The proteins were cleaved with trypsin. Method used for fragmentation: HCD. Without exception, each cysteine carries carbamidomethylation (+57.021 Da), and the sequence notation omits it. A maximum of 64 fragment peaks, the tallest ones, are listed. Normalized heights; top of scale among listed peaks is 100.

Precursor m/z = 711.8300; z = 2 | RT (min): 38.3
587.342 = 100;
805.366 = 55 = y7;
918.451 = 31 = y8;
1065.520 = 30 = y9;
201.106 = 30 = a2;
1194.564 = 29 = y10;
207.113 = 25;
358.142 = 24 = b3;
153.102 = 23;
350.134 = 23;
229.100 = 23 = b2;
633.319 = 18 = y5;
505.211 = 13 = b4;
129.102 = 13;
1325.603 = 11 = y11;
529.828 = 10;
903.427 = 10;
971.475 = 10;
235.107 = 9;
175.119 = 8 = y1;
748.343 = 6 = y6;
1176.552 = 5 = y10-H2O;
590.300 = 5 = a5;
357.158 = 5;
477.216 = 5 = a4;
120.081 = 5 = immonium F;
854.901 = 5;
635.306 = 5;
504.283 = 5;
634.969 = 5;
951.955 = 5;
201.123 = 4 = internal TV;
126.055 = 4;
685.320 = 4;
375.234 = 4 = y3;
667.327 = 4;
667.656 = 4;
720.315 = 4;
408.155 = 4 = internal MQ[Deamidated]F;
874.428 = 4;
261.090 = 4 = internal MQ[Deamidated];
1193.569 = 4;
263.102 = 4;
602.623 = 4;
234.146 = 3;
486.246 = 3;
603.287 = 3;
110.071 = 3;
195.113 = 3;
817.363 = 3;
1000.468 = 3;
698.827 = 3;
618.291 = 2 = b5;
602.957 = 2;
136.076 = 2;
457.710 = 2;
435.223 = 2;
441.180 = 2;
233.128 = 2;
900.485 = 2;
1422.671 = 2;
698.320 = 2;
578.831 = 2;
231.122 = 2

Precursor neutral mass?
Neutral mass: 1421.645 Da; formula: (m/z − 1.00728) × 2.

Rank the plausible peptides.
PMQ[Deamidated]FLGDEETVR, probability 0.99

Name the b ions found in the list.
b2, b3, b4 and b5.

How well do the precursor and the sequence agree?
Expected m/z 711.8321; deviation -3.0 ppm.

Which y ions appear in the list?
y1, y3, y5, y6, y7, y8, y9, y10 and y11.